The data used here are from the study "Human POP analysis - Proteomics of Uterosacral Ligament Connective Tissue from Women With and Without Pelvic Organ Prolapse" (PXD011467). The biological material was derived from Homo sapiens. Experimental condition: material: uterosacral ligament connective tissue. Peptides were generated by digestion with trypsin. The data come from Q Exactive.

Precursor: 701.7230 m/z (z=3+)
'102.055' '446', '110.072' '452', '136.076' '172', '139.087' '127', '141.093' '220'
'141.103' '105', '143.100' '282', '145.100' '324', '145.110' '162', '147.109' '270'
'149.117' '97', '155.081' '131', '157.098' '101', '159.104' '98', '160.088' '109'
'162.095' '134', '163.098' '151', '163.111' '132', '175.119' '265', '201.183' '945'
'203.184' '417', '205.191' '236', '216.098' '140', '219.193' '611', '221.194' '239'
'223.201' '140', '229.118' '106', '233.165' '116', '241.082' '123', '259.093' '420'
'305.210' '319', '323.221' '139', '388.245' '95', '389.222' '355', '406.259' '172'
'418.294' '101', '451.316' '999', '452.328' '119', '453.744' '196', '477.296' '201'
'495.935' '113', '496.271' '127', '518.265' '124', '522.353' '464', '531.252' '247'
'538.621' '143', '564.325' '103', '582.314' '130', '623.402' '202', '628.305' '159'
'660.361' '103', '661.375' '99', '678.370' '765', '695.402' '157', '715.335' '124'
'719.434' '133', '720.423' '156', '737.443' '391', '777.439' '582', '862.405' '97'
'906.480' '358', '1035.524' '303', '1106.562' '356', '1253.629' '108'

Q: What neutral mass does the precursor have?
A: First m/z − 1.00728, then × 3: 2102.147 Da.

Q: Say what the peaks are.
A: [(451.316, "y1+"), (522.353, "y2+"), (623.402, "y3+"), (737.443, "y4+"), (406.259, "b1+"), (477.296, "b2+"), (564.325, "b3+"), (678.370, "b4+"), (777.439, "b5+"), (906.480, "b6+"), (1035.524, "b7+"), (1106.562, "b8+"), (1253.629, "b9+"), (719.434, "y4-H2O+"), (720.423, "y4-NH3+"), (660.361, "b4-H2O+"), (102.055, "imm(E)"), (305.210, "whole tag")]

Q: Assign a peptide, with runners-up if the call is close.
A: [+304.2054]-TASNVEEAFINTAK[+304.2054] (almost certain, 99%)